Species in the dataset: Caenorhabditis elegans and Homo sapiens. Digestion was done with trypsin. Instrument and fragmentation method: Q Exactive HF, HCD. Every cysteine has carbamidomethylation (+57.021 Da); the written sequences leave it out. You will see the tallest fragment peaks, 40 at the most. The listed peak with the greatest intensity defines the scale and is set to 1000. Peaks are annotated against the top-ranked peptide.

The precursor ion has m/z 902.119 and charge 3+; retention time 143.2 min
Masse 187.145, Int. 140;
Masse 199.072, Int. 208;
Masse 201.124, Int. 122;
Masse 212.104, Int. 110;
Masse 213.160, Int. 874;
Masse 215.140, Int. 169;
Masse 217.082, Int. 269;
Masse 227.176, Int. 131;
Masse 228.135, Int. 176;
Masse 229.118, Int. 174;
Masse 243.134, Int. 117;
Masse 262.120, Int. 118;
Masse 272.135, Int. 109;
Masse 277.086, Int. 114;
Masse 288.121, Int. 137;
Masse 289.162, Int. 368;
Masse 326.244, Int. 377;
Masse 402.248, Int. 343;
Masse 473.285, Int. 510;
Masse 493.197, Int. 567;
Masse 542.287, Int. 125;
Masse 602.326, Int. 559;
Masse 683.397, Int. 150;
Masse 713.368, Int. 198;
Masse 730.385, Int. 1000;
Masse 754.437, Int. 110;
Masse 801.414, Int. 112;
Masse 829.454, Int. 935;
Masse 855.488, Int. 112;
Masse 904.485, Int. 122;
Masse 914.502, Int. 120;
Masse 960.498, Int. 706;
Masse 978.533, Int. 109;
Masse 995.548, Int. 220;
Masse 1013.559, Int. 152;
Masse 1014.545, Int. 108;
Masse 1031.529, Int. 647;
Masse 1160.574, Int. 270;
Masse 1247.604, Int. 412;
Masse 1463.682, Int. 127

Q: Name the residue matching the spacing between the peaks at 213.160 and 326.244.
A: The distance between the peaks is 113.084, which fits the residue mass of leucine or isoleucine (L/I), 113.084.

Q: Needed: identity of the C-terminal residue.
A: R, arginine.

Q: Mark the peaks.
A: 289.162 = y2; 402.248 = y3; 473.285 = y4; 602.326 = y5; 730.385 = y6; 829.454 = y7; 960.498 = y8; 1031.529 = y9; 1160.574 = y10; 1247.604 = y11; 1463.682 = y13; 213.160 = b2; 326.244 = b3; 683.397 = b6; 754.437 = b7; 855.488 = b8; 1013.559 = b10; 272.135 = y2-NH3; 995.548 = b10-H2O; 199.072 = int(SE-H2O); 201.124 = int(LD-CO); 217.082 = int(SE); 227.176 = int(LI); 228.135 = int(VQ); 229.118 = int(LD); 288.121 = int(SEA)

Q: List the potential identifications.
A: VLILDEATSALDSESEAMVQEALNR - near certain, 99%

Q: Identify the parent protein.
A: HAlF transporter (PGP related) (haf-7, Q9U275, Caenorhabditis elegans), residues 708 to 732.